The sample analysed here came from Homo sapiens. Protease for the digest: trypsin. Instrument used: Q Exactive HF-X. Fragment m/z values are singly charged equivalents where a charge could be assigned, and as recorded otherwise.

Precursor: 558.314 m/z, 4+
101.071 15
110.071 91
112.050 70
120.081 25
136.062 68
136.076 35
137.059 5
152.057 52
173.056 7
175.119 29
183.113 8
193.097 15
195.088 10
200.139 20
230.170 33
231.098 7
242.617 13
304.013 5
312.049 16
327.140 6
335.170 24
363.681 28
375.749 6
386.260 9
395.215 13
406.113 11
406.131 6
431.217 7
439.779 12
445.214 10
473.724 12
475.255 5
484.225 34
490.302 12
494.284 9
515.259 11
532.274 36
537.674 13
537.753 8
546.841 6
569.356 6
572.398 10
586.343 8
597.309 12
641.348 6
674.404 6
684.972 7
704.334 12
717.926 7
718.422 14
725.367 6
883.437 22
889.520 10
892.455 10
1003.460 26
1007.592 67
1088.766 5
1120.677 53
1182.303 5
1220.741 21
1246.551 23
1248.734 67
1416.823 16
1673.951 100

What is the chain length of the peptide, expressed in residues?
Peptide length = 15 residues.

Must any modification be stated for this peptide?
Yes. Modification(s): a TMT 6/10/11-plex tag on the N-terminus and a TMT 6/10/11-plex tag on K1.

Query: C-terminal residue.
R (arginine).

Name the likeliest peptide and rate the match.
[TMT6plex]-K[TMT6plex]YQELQVSAQLHGDR - confident, 99%

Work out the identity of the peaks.
175.119 y1, 484.225 y4, 242.617 y4++, 597.309 y5, 725.367 y6, 883.437 y8, 375.749 b2++, 439.779 b3++, 1007.592 b4, 1120.677 b5, 1248.734 b6, 674.404 b7++, 717.926 b8++, 1416.823 b8-H2O, 1220.741 a6, 101.071 imm(Q), 110.071 imm(H), 136.076 imm(Y), 230.170 whole tag

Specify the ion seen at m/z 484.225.
What appears at m/z 484.225 is y4, namely the last 4 residues (HGDR), charge 1+.

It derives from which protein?
Keratin, type II cytoskeletal 78 (KRT78, Q8N1N4), residues 307 to 321.

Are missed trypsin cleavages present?
Missed cleavages: 1; C-terminal to K1.

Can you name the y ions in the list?
y1, y4, y5, y6 and y8.